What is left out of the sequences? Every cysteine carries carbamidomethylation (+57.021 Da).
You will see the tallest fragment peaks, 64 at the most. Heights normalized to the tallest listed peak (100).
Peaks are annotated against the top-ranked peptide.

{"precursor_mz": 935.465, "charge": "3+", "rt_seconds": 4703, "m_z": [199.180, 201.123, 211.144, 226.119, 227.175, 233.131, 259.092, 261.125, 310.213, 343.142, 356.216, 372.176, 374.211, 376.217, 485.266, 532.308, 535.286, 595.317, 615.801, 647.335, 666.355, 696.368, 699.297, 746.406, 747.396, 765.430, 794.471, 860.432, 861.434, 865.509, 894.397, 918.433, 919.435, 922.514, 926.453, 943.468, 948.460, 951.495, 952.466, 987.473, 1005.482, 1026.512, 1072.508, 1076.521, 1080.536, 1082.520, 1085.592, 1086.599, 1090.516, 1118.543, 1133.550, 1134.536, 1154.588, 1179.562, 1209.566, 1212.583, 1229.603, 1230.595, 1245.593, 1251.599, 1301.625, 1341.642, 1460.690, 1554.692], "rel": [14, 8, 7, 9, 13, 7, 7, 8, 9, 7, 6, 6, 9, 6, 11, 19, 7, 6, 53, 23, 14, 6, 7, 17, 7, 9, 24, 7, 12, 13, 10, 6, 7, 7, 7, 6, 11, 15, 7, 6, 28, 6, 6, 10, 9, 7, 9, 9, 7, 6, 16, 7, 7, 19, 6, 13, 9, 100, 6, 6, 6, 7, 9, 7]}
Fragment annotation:
| m/z | ion |
|---|---|
| 376.217 | y3 +QTK |
| 532.308 | y5 +GV |
| 647.335 | y6 +N[Deamidated] |
| 746.406 | y7 +V |
| 861.434 | y8 +D |
| 948.460 | y9 +S |
| 1005.482 | y10 +G |
| 1076.521 | y11 +A |
| 1133.550 | y12 +G |
| 1230.595 | y13 +P |
| 615.801 | y13 2+ |
| 1460.690 | y15 +TE |
| 227.175 | b2 +LL |
| 356.216 | b3 +E |
| 485.266 | b4 +E |
| 794.471 | b7 +PLV |
| 865.509 | b8 +A |
| 922.514 | b9 +G |
| 1085.592 | b10 +Y |
| 987.473 | y10-H2O |
| 1212.583 | y13-H2O |
| 1341.642 | y14-H2O |
| 199.180 | a2 |
| 201.123 | int. VT |
| 211.144 | int. PL |
| 226.119 | int. PGA |
| 259.092 | int. EE |
| 310.213 | int. PLV |
| 372.176 | int. LEE |
| 1086.599 | b10 isotope |
Matches:
1. LLEEPLVAGYCVTEPGAGSDVN[Deamidated]GVQTK (very high)
Modifications: deamidation on N22
Molecular formula: C121H194N30O44S
Intensity explained: 64%
Bonds covered: 18 of 26
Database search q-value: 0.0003
From protein: Medium-chain specific acyl-CoA dehydrogenase, mitochondrial (100114108, A0A7M7QWU1)
Stretches of unproven order: P5-V7, C11-V12, T13-E14, G23-V24, Q25-K27

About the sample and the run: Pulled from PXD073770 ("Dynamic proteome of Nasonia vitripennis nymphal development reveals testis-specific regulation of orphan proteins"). Biological source: Nasonia vitripennis. The protease here was trypsin. Source instrument: Q Exactive HF.